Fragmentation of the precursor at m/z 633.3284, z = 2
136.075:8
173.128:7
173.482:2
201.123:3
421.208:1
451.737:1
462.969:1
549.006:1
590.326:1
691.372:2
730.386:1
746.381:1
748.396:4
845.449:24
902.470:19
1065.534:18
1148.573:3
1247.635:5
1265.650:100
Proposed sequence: SLYGPGTNRTTV
Confidence: firm
Formula: C54H88N16O19
Calculated mass: 1264.6412 Da
Matched intensity: 95%
From protein: U3 small nucleolar RNA-associated protein NOL7 (NOL7, Q9UMY1)
Protein positions: 197-208
Observed mass: 1264.642 Da
Marked peaks: immonium Y 136.08, a2 173.13, b2 201.12, b4 421.21, y9(2+) 451.74, y5 590.33, y6 691.37, y7-18 730.39, y7 748.40, y8 845.45, y9 902.47, y10 1065.53, b11 1148.57, precursor 1265.65

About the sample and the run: Sample species: Homo sapiens. Sample details: run type: fraction series; strain: SK-N-MC expressing HLA-A*02:01; material: cells; health: Ewing sarcoma; treatment: untreated; extract: HLA class I peptides (bb7.2 immunoprecipitation); fraction: 4. Enzyme field: none; sample not digested. Instrument | Orbitrap Fusion.